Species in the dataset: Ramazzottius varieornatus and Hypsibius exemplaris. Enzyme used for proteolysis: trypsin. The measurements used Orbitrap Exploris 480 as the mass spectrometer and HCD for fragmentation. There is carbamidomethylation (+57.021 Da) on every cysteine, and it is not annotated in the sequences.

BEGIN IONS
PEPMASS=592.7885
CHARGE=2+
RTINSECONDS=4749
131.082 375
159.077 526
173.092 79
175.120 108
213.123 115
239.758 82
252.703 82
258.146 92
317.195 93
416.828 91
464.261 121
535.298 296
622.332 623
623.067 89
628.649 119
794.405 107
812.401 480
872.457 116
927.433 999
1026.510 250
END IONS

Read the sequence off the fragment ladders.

Precursor neutral mass is 1183.562 Da (m/z 592.7885, charge state 2+).

y ladder as read from the C-terminus, with water plus a proton (19.018) as the base:
y1 175.120: +156.102 = R
y3 317.195: +142.075 = a mass that would fit A + A
y4 464.261: +147.066 = F
y5 535.298: +71.037 = A
y6 622.332: +87.034 = S
y7 812.401: +190.069 = W(+3.99)
y8 927.433: +115.032 = D
y9 1026.510: +99.077 = V
Intact peptide (MH+) less the final y ion: 158.06 = a mass that would fit A + S, or G + T

b ladder, read from the N-terminal end, beginning with a proton (1.007):
b2 159.077: +158.070 = a mass that would fit A + S, or G + T
b3 258.146: +99.069 = V

Combined: [158.070]VDW[+3.9949]SAF[142.075]R. These steps give only the mass of each gap.

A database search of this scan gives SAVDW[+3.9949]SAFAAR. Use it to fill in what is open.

SA accounts for the 158.070 gap (calc. 158.069).
AA accounts for the 142.075 gap (calc. 142.074).
The peptide's calculated mass is 1183.562 Da.

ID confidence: highly likely, 90%
Ion assignments:
131.08  a2+
159.08  b2+
175.12  y1+
258.15  b3+
317.20  y3+
464.26  y4+
535.30  y5+
622.33  y6+
794.41  y7-H2O+
812.40  y7+
927.43  y8+
1026.51  y9+